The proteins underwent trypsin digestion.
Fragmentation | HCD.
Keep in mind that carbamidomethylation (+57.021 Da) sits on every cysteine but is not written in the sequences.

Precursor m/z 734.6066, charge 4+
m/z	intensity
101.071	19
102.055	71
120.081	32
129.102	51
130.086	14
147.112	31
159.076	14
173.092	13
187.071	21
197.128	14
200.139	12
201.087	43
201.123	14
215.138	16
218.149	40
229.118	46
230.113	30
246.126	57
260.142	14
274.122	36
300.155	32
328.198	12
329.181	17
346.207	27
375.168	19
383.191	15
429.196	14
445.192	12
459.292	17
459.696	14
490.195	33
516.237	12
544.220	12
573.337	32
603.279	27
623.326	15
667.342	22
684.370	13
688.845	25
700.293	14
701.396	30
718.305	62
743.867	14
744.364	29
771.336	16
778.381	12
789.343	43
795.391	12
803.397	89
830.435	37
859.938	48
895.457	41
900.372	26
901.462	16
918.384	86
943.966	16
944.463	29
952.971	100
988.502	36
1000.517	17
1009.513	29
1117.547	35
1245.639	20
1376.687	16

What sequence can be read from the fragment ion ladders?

Neutral precursor mass: 2934.397 Da, from m/z 734.6066 at charge 4+.

Stepping through the y ions from the C-terminus, beginning from water plus a proton (19.018):
y1 147.112: +128.094 = K
y2 218.149: +71.037 = A
y3 346.207: +128.058 = Q
y4 459.292: +113.085 = L/I
y5 573.337: +114.045 = N
y6 701.396: +128.059 = Q
y7 830.435: +129.039 = E
y9 988.502: +158.067 = perhaps A + S, or G + T (order unknown)
y10 1117.547: +129.045 = E
y11 1245.639: +128.092 = K
y12 1376.687: +131.048 = M
End of the y ladder to MH+: 1558.72 = residues left unassigned

For the b series, read from the N-terminus and start from a proton (1.007):
b2 274.122: +273.115 = perhaps C(+57.02) + L/I, or S + W (order unknown)
b3 375.168: +101.046 = T
b4 490.195: +115.027 = D
b5 603.279: +113.084 = L/I
b6 718.305: +115.026 = D
b7 789.343: +71.038 = A
b8 918.384: +129.041 = E

The complement of y 1376.687 lies 641.34 from b 918.384: residues left unassigned

These singly charged ions give only part of the sequence: {273.115}TDLDAE{641.34}MKE{158.067}EQNLQAK. Mass does not tell L from I, so L stands for either.

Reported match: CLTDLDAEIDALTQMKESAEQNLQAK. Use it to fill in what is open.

273.115 Da is C(cam)L, whose residues add up to 273.115.
641.34 Da is IDALTQ, whose residues add up to 641.338.
158.067 Da is SA, whose residues add up to 158.069.
Peptide mass: 2934.395 Da (calculated).

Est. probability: 0.99
Fragment ions: {"imm(Q)": 101.071, "imm(E)": 102.055, "y1-H2O+": 129.102, "y1-NH3+": 130.086, "y1+": 147.112, "internal-SA": 159.076, "internal-AE-CO": 173.092, "internal-DA": 187.071, "internal-LT-H2O": 197.128, "y2-H2O+": 200.139, "internal-AE": 201.087, "y2-NH3+": 201.123, "internal-LT": 215.138, "y2+": 218.149, "internal-DL": 229.118, "internal-TQ": 230.113, "a2+": 246.126, "internal-MK": 260.142, "b2+": 274.122, "internal-LDA": 300.155, "y3-H2O+": 328.198, "y3-NH3+": 329.181, "y3+": 346.207, "b3+": 375.168, "internal-LDAE": 429.196, "internal-TDLD": 445.192, "y4+": 459.292, "b4+": 490.195, "y5+": 573.337, "b5+": 603.279, "y11++": 623.326, "y6-NH3+": 684.370, "y12++": 688.845, "b6-H2O+": 700.293, "y6+": 701.396, "b6+": 718.305, "y13-H2O++": 743.867, "y13-NH3++": 744.364, "b7-H2O+": 771.336, "y21+++": 778.381, "b7+": 789.343, "y14++": 803.397, "y7+": 830.435, "y15++": 859.938, "y16++": 895.457, "b8-H2O+": 900.372, "b8+": 918.384, "y17-H2O++": 943.966, "y17-NH3++": 944.463, "y17++": 952.971, "y9+": 988.502, "y18-H2O++": 1000.517, "y18++": 1009.513, "y10+": 1117.547, "y11+": 1245.639, "y12+": 1376.687}